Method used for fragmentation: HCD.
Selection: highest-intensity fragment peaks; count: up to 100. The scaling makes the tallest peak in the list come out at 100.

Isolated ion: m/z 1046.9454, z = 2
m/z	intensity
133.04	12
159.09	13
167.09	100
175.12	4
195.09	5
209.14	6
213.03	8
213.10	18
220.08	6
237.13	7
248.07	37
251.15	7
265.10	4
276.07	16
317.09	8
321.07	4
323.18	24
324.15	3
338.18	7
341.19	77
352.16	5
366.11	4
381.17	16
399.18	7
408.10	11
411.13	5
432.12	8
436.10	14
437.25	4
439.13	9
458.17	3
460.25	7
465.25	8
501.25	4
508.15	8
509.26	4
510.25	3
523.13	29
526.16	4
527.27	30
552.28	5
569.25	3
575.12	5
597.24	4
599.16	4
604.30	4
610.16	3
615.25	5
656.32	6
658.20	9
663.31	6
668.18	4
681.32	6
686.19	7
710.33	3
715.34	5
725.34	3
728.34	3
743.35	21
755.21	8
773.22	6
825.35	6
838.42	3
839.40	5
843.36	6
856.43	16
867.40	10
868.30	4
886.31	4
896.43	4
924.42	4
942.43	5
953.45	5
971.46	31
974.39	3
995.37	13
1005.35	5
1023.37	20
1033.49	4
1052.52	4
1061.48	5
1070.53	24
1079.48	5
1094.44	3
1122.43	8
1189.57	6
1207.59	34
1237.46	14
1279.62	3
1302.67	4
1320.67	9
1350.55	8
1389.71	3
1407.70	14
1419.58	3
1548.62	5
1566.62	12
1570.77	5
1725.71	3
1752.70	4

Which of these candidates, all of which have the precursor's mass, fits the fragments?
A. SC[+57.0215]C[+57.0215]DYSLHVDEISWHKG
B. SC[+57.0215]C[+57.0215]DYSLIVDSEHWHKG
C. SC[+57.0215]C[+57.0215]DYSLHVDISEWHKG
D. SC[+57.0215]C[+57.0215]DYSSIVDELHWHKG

SC[+57.0215]C[+57.0215]DYSLHVDISEWHKG (C). The number of matched b and y ions is 21 for A, 15 for B, 24 for C and 12 for D.

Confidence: fairly high
Ion assignments: 341.19 y3; 527.27 y4; 656.32 y5; 743.35 y6; 856.43 y7; 971.46 y8; 1070.53 y9; 1207.59 y10; 604.30 y10 2+; 1320.67 y11; 1407.70 y12; 1570.77 y13; 248.07 b2; 408.10 b3; 523.13 b4; 686.19 b5; 773.22 b6; 886.31 b7; 1023.37 b8; 1122.43 b9; 1237.46 b10; 1350.55 b11; 1566.62 b13; 1752.70 b14; 323.18 y3-H2O; 509.26 y4-H2O; 510.25 y4-NH3; 725.34 y6-H2O; 838.42 y7-H2O; 839.40 y7-NH3; 953.45 y8-H2O; 1052.52 y9-H2O; 1189.57 y10-H2O; 1302.67 y11-H2O; 668.18 b5-H2O; 755.21 b6-H2O; 868.30 b7-H2O; 1005.35 b8-H2O; 1419.58 b12-H2O; 1548.62 b13-H2O; 220.08 a2; 658.20 a5; 995.37 a8; 1094.44 a9; 209.14 internal HV-CO; 237.13 internal HV; 251.15 internal LH; 276.07 internal C[+57.0215]D; 321.07 internal C[+57.0215]C[+57.0215]; 324.15 internal WH; 338.18 internal SLH; 352.16 internal HVD; 436.10 internal C[+57.0215]C[+57.0215]D; 437.25 internal SLHV; 439.13 internal C[+57.0215]DY; 465.25 internal LHVD; 501.25 internal YSLH; 526.16 internal C[+57.0215]DYS; 599.16 internal C[+57.0215]C[+57.0215]DY; 133.04 immonium C(cam); 159.09 immonium W